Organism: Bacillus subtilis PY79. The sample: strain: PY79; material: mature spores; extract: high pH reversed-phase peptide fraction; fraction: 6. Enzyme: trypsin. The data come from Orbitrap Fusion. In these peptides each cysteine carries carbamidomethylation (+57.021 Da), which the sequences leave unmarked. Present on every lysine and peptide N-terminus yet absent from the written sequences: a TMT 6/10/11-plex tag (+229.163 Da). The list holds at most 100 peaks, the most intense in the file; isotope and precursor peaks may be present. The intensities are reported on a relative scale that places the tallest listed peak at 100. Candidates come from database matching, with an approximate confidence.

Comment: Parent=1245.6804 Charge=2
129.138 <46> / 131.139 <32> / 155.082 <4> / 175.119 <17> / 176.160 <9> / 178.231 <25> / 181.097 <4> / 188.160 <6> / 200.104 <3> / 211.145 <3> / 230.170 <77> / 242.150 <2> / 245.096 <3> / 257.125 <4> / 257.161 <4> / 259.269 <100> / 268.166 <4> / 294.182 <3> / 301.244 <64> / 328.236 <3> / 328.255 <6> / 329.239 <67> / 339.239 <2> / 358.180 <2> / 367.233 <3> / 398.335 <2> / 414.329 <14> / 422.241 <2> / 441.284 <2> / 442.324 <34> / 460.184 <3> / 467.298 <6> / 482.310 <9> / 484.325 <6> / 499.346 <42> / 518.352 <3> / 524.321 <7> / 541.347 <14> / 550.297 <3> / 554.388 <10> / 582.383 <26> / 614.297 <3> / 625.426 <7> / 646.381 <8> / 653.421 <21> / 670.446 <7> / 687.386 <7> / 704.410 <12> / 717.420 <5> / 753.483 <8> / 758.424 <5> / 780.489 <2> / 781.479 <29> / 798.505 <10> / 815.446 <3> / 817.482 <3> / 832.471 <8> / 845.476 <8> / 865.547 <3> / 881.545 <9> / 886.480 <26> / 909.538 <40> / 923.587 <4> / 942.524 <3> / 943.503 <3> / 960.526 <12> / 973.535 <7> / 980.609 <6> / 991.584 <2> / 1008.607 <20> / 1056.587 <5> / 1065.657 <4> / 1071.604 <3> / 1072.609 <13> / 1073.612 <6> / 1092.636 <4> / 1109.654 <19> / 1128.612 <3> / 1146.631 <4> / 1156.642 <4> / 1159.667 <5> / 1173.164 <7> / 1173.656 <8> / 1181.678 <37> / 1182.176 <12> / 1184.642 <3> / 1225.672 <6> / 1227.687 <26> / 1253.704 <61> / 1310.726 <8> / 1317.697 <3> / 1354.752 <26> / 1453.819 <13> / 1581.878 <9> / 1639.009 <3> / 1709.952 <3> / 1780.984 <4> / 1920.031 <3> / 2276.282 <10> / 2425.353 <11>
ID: VLGM(ox)AQQVTPM(ox)IQQYGPLVR
P(correct): 0.99
Modified residues: oxidation on M4 and oxidation on M11 | Calculated monoisotopic mass: 2489.3337 Da | Intensity explained: 64% | Cleavages seen: 15 of 19 | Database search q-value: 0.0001 | Protein match: Uncharacterized protein YqfQ (yqfQ, P54474) | Residues: 126-145 | Measured neutral mass: 2489.346 Da | Residues whose order the peaks leave open: P10-I12, P17-V19
Explained peaks: 129.138 tag reporter, 131.139 tag reporter, 175.119 y1, 230.170 cleaved tag, 257.161 y2-NH3, 268.166 internal-GPL, 301.244 a1, 329.239 b1, 358.180 internal-PM(ox)I, 367.233 internal-GPLV, 414.329 a2, 442.324 b2, 467.298 y4-NH3, 484.325 y4, 499.346 b3, 524.321 y5-NH3, 541.347 y5, 582.383 b4-CH4SO, 614.297 internal-PM(ox)IQQ, 646.381 b4, 653.421 b5-CH4SO, 687.386 y6-NH3, 704.410 y6, 717.420 b5, 781.479 b6-CH4SO, 815.446 y7-NH3, 817.482 a6, 832.471 y7, 845.476 b6, 909.538 b7-CH4SO, 943.503 y8-NH3, 960.526 y8, 973.535 b7, 1008.607 b8-CH4SO, 1056.587 y9-NH3, 1072.609 b8, 1073.612 b8 M+1, 1109.654 b9-CH4SO, 1156.642 y10-CH4SO, 1253.704 y11-CH4SO, 1317.697 y11, 1354.752 y12-CH4SO, 1453.819 y13-CH4SO, 1581.878 y14-CH4SO, 1780.984 y16-CH4SO